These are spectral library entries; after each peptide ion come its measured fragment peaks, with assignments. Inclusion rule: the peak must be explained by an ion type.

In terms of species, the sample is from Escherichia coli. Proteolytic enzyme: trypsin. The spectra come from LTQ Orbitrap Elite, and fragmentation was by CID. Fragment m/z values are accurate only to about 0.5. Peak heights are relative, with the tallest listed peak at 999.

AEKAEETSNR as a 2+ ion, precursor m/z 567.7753
175.0 96 y1
311.1 125 b3-H2O
329.2 228 b3
376.1 199 y3
382.2 446 b4-H2O
400.1 566 b4
401.2 189 b4 iso1
467.6 744 y8^2
477.2 380 y4
478.2 166 y4 iso1
529.3 178 b5
532.2 283 y9^2
558.9 245 prec-H2O^2
606.2 281 y5
658.4 189 b6
735.2 903 y6
736.4 272 y6 iso1
806.2 999 y7
807.3 592 y7 iso1
934.4 83 y8
960.5 133 b9
Probability: 99%